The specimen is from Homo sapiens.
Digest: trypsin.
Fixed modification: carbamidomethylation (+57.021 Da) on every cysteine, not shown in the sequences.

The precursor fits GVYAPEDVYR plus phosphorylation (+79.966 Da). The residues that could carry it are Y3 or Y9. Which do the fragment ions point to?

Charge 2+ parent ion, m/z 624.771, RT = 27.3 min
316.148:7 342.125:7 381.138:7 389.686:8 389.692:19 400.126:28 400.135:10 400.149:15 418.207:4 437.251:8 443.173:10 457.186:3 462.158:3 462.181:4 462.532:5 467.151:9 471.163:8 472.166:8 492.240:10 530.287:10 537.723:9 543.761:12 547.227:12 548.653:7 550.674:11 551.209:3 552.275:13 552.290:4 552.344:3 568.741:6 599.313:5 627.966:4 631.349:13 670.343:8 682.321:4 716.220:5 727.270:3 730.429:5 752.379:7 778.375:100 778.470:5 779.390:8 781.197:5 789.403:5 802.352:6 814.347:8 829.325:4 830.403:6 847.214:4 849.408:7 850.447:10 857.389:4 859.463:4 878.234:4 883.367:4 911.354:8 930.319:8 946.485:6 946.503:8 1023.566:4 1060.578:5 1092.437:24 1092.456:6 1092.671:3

A modification at Y3 accounts for y6++ at 389.692, b3 at 400.126 and y6 at 778.375, whereas one at Y9 does not. It is on Y3, making the peptide GVY(+79.97)APEDVYR.

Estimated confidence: very strong
Ions assigned: y6++ at 389.692 | b3 at 400.126 | y3 at 437.251 | b4 at 471.163 | y8-H2O++ at 537.723 | y4 at 552.275 | y6 at 778.375 | y7 at 849.408 | b8 at 911.354 | y8 at 1092.437